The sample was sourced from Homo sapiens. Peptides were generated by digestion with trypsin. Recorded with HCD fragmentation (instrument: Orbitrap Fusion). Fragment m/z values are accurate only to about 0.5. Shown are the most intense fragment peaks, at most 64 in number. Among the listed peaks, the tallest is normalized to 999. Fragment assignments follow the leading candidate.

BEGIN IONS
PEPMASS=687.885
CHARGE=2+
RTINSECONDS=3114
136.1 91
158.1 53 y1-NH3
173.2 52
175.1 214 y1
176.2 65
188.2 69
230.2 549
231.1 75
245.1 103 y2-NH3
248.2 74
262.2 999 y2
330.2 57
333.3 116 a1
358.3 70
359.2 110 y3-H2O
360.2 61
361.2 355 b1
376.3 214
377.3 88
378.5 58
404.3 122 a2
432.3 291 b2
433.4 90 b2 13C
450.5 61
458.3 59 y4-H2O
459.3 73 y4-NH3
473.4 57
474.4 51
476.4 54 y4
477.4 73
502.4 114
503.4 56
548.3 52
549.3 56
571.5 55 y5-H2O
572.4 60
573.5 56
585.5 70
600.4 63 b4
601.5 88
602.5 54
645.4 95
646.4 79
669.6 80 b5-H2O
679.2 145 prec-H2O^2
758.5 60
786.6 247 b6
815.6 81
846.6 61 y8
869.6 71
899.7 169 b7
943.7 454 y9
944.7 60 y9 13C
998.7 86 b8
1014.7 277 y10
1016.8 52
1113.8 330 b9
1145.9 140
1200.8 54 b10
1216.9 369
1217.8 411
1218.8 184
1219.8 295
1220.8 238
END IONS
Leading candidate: (tmt)-MAPASVLVDSR - very high
Molecular formula: C56[13C]4H104N15[15N]O18S
Calculated mass: 1373.7540 Da
Intensity explained: 51%
Bond coverage: 9 of 10
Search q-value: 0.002
Source protein: Zinc phosphodiesterase ELAC protein 2 (ELAC2, Q9BQ52)
Protein positions: 343-353
Measured neutral mass: 1373.755 Da
Specificity: one end was not made by the enzyme